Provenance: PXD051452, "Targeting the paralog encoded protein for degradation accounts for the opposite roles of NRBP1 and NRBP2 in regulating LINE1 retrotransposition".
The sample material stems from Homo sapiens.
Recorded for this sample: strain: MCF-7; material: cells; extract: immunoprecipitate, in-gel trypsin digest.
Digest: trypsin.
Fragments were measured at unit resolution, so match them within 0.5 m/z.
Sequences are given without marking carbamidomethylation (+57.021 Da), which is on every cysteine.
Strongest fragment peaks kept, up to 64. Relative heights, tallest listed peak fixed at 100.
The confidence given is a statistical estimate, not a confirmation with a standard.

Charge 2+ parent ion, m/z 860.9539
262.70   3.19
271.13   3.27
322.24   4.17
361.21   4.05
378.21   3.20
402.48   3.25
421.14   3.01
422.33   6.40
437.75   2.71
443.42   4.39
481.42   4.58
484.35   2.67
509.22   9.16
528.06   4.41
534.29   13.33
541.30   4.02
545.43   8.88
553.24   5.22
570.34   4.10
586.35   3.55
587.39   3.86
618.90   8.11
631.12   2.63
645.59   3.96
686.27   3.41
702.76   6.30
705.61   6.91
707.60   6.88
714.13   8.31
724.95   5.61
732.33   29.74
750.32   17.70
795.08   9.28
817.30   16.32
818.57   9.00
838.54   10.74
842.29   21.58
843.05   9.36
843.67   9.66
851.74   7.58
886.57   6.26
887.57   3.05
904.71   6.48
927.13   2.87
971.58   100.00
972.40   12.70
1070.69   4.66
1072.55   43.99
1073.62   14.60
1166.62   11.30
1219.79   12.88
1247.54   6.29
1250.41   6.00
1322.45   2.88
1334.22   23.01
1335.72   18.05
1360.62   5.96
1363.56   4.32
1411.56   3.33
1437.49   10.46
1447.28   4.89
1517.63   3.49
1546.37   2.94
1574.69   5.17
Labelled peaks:
361.21: y3
587.39: y5
817.30: y7
437.75: y8^2+
971.58: y9
1072.55: y10
1219.79: y11
750.32: b7
1247.54: b12
1360.62: b13
1574.69: b15
570.34: y5-17
484.35: b5-18
631.12: b6-18
732.33: b7-18
886.57: b9-18
887.57: b9-18 13C
972.40: y9 13C
1073.62: y10 13C
Potential peptides:
* DGTIDFTPGSE(+14.02)LLITK - 85%
Modifications: methylation on E11
Formula: C77H125N17O27
Precursor mass error: +0.1 ppm
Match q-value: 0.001
Source protein: Unconventional myosin-Ic (MYO1C, O00159)
Position in protein: 1032-1047
Protein's organism: Homo sapiens
Neutral mass: 1719.893 Da
Order not shown by the fragments: D1-D5, S10-E11, I14-T15